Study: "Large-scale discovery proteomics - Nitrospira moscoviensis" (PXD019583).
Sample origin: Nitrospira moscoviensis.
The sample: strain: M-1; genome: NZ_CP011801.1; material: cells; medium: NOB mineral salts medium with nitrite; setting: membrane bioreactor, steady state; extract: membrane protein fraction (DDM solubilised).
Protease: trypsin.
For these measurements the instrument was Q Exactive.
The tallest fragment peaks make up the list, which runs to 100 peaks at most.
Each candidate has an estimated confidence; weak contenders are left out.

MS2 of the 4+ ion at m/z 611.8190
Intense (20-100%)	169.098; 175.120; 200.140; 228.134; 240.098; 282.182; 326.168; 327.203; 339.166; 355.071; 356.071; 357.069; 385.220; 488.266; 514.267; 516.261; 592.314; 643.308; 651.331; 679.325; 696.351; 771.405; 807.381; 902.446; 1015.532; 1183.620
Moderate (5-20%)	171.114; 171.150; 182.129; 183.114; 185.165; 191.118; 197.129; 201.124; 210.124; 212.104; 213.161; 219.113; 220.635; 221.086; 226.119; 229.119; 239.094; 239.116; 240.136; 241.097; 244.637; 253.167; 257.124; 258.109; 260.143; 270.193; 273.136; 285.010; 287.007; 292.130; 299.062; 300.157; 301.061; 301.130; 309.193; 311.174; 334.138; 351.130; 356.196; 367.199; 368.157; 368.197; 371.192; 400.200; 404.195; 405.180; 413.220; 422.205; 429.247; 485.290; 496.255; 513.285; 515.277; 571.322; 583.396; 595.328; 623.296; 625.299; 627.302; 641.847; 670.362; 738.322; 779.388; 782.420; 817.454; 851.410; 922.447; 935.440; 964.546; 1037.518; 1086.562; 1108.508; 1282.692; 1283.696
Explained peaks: 367.199 [y3]; 514.267 [y4]; 643.308 [y5]; 771.405 [y6]; 902.446 [y7]; 1015.532 [y8]; 1086.562 [y9]; 1183.620 [y10]; 592.314 [y10^2]; 1282.692 [y11]; 641.847 [y11^2]; 270.193 [b2]; 385.220 [b3]; 516.261 [b4]; 679.325 [b5]; 807.381 [b6]; 404.195 [b6^2]; 935.440 [b7]; 496.255 [y4-18]; 625.299 [y5-18]; 253.167 [b2-17]; 368.197 [b3-17]; 488.266 [a4]; 651.331 [a5]; 779.388 [a6]; 282.182 [internal PAL]; 327.203 [internal QVV]; 334.138 [internal EFG]; 356.196 [internal QQV]; 413.220 [internal PALM]; 670.362 [internal PALMKE]; 1283.696 [y11 iso1]
Potential peptides:
#1 LRDMYQQQVVPALMKEFGYK [very strong]
Molecular formula: C111H174N28O30S2
Theoretical neutral mass: 2443.2392 Da
Precursor error: +3.1 ppm
Matched intensity: 47%
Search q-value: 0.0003
Source protein: Large ribosomal subunit protein uL5 (rplE, A0A0K2G9J7)
Organism: Nitrospira moscoviensis
Measured neutral mass: 2443.247 Da
Order not shown by the fragments: L1-R2, Q8-V9, G18-K20